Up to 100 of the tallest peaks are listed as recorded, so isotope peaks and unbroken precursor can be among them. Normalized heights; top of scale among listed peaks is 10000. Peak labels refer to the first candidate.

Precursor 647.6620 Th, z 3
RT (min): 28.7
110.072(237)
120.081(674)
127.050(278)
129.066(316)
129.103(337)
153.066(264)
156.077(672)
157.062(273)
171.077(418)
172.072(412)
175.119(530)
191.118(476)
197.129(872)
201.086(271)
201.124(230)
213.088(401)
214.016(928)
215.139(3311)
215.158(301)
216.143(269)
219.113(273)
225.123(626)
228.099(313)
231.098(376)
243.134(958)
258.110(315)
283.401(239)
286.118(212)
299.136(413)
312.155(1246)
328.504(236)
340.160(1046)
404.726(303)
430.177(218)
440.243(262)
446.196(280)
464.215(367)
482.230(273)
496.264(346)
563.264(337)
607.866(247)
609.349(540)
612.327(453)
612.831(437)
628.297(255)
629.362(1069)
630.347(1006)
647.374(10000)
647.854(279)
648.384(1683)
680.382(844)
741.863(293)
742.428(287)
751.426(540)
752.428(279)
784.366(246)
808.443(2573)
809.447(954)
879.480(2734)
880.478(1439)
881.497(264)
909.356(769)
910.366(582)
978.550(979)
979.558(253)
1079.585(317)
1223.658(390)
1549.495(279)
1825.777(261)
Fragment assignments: y(1) at 156.077, y(3) at 340.160, y(4) at 496.264, y(5) at 609.349, y(6) at 680.382, y(7) at 751.426, y(8) at 808.443, y(8)++ at 404.726, y(9) at 879.480, y(9)++ at 440.243, y(10) at 978.550, y(11) at 1079.585, y(13) at 1223.658, y(13)++ at 612.327, b(2) at 243.134, b(2)-H2O at 225.123, b(3)-H2O at 312.155, a(2) at 215.139, AG internal at 129.066, EA internal at 201.086, LS internal at 201.124, TE-H2O internal at 213.088, TE internal at 231.098, EAG internal at 258.110, Imm-H at 110.072, a(2) isotope at 216.143, y(13)++ isotope at 612.831, y(7) isotope at 752.428, y(8) isotope at 809.447, y(9) isotope at 880.478, y(10) isotope at 979.558
Putative peptide: ELSSTEAGSTVAGAALRPSH
Confidence: 0.99
Not ruled out: none
Molecular formula: C80H133N25O31
Calculated mass: 1939.9599 Da
Precursor error: +2.2 ppm
Matched intensity: 47%
Cleavages seen: 12 of 19
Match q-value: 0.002
Precursor neutral mass: 1939.964 Da
Residues the ladder does not order: E1-L2, S3-A7, G8-S9, P18-S19

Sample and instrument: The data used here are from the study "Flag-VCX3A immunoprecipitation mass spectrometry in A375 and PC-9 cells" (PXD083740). The sample derives from Homo sapiens. The study identifies proteins associated with VCX3A in the nuclei of A375 melanoma and PC-9 lung adenocarcinoma cells. Cells carrying a doxycycline-inducible 3xFlag-VCX3A construct were grown with or without doxycycline, and the uninduced samples served as matched anti-Flag immunoprecipitation controls. Sample conditions: material: nuclear extract; genotype: doxycycline-inducible 3xFlag-VCX3A; extract: anti-Flag immunoprecipitate. The proteins had been digested by trypsin. Instrument: Q Exactive HF (fragmentation by HCD).